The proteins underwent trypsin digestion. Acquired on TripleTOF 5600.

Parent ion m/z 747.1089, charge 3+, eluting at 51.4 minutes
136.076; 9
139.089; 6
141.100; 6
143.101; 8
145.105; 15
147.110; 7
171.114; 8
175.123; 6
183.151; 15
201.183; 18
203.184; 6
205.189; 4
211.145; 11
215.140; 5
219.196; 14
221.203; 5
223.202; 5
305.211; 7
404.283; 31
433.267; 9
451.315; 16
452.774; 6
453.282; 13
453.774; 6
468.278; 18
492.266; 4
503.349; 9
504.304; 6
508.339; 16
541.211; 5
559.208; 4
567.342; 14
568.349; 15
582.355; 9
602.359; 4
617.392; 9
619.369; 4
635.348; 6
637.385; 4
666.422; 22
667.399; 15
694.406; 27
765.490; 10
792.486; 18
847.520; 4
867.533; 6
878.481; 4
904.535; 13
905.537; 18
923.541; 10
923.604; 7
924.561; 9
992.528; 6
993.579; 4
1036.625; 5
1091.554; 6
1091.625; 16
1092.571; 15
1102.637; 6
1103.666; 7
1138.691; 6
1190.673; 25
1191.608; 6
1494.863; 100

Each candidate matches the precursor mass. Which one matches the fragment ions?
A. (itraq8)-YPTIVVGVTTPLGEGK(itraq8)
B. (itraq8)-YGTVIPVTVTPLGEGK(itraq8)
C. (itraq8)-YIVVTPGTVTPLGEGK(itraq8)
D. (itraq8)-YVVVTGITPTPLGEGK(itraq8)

Answer: D

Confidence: confident
Peaks accounted for: 694.406 (y4) | 666.422 (b3) | 468.278 (b1) | 905.537 (b6-H2O) | 508.339 (y2) | 451.315 (y1) | 567.342 (b2) | 904.535 (y6) | 765.490 (b4) | 923.541 (b6) | 136.076 (immonium Y) | 305.211 (cleaved tag) | 1102.637 (y8) | 452.774 (y6++) | 1036.625 (b7) | 619.369 (y3-H2O) | 602.359 (y9++) | 637.385 (y3)